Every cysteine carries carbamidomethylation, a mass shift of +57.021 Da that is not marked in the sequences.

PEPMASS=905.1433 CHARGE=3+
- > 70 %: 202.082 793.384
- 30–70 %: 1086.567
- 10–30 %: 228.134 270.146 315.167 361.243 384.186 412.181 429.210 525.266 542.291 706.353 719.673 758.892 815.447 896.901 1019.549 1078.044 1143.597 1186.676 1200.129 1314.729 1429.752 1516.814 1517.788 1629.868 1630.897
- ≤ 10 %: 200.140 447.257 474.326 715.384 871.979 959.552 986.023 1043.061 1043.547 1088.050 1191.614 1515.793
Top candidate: SNINISNNNILSN[Deamidated]QNLNNKEITIK 0.85; alternatively SNINISNNNILSNQ[Deamidated]NLNNKEITIK 0.10
The doubt is over which residue is modified.
Formula: C113H193N35O42; Precursor mass error: +1.4 ppm; Backbone bonds with an ion: 15 of 23; Order not fixed by the main ion series: S1-N2, N15-L16, N17-E20, T22-K24
Fragment matches, taking the likeliest candidate:
| m/z | ion |
|---|---|
| 202.08 | b_2 |
| 1086.57 | y_19++ |
| 315.17 | b_3 |
| 429.21 | b_4 |
| 1516.81 | y_13 |
| 228.13 | int. NI |
| 412.18 | b_4-NH3 |
| 1629.87 | y_14 |
| 361.24 | y_3 |
| 542.29 | b_5 |
| 1200.13 | y_21++ |
| 758.89 | y_13++ |
| 1314.73 | y_11 |
| 1078.04 | y_19-NH3++ |
| 1429.75 | y_12 |
| 815.45 | y_14++ |
| 525.27 | b_5-NH3 |
| 1186.68 | y_10 |
| 1630.90 | y_14 isotope |
| 1043.06 | y_18++ |
| 474.33 | y_4 |
| 986.02 | y_17++ |
| 715.38 | y_12++ |
| 1043.55 | y_18++ isotope |
| 959.55 | y_8 |
| 871.98 | y_15++ |
| 1191.61 | y_21-NH3++ |
| 200.14 | int. NI-CO |

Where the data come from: Source organism: Plasmodium berghei anka. Experimental condition: strain: ANKA; extract: immunoprecipitation (on-bead digest). Source instrument: Q Exactive HF.